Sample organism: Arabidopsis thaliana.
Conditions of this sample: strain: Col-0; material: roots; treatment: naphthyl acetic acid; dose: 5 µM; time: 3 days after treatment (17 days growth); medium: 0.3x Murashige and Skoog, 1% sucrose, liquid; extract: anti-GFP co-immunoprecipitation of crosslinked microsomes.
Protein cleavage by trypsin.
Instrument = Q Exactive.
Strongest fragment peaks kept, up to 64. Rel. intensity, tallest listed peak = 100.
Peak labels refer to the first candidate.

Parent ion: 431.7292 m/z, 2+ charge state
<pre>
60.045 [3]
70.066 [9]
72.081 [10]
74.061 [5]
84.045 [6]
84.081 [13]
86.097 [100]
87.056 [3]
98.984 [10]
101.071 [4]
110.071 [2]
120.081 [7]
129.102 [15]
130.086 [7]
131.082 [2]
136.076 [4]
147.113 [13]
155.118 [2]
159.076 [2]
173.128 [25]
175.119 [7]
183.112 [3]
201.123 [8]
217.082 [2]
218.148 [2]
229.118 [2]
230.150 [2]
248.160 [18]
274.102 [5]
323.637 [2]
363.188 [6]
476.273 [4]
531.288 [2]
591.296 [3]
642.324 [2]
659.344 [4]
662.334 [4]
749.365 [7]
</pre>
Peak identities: 60.045 is Imm-S; 74.061 is Imm-T; 84.081 is Imm-K-NH3; 86.097 is Imm-L/I; 129.102 is y1-H2O; 130.086 is y1-NH3; 131.082 is internal-SA-CO; 147.113 is y1; 159.076 is internal-SA; 173.128 is a2; 183.112 is b2-H2O; 201.123 is b2; 217.082 is internal-DT; 229.118 is internal-DI; 230.150 is y2-H2O; 248.160 is y2; 274.102 is internal-SAD; 363.188 is y3; 476.273 is y4; 591.296 is y5; 662.334 is y6; 749.365 is y7
Peptide matches: {"LSADIDTK": "very high"}
PTMs: none; Mass error: -0.6 ppm; Backbone bonds with an ion: 7 of 7; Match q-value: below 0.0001; Order not fixed by the main ion series: none